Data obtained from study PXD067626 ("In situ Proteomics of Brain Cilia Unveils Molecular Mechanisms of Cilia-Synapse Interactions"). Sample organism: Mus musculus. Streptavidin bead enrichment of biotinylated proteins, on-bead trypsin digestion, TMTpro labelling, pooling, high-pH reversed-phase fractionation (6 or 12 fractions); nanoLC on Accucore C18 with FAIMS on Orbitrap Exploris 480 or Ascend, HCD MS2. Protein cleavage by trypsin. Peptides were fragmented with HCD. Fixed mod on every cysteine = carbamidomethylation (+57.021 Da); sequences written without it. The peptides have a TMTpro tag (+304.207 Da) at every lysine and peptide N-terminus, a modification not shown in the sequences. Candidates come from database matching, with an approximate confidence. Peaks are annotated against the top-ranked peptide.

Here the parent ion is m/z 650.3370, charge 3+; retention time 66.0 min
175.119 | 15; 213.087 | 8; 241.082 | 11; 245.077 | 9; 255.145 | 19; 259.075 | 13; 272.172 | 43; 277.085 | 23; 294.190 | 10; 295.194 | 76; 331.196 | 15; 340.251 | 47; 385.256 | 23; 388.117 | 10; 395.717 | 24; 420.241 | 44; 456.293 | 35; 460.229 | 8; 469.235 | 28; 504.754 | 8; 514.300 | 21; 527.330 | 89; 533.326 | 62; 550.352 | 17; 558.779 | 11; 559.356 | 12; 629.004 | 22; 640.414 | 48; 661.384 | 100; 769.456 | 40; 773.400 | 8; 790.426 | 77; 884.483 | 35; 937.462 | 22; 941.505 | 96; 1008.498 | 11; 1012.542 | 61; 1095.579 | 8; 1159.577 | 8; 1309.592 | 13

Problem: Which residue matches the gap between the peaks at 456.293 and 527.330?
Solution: Peak-to-peak difference 71.037; matches alanine (A), residue mass 71.037.

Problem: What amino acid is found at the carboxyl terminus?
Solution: Arginine, i.e. R.

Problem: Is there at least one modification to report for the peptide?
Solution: Yes, this peptide has oxidation on M5.

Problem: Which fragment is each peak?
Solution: [(175.119, "y(1)"), (245.077, "DE internal"), (255.145, "y(2)-NH3"), (259.075, "EM[+15.9949]-H2O internal"), (272.172, "y(2)"), (277.085, "EM[+15.9949] internal"), (385.256, "y(3)"), (420.241, "b(1)"), (456.293, "y(4)"), (527.330, "y(5)"), (533.326, "b(2)"), (629.004, "prec-CH4SO+++"), (640.414, "y(6)"), (661.384, "b(3)"), (769.456, "y(7)"), (773.400, "b(4)-NH3"), (790.426, "b(4)"), (884.483, "y(8)"), (937.462, "b(5)"), (941.505, "y(9)"), (1008.498, "b(6)"), (1012.542, "y(10)"), (1095.579, "y(11)-CH4SO"), (1159.577, "y(11)"), (1309.592, "b(9)")]

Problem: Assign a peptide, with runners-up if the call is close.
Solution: DLQEM[+15.9949]AGDEIAALPR
Estimated probability: 99%

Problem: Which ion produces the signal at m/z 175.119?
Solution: You are looking at y(1) at m/z 175.119, which corresponds to the last residue (R), charge 1+.

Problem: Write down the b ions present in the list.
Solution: b1, b2, b3, b4, b5, b6 and b9.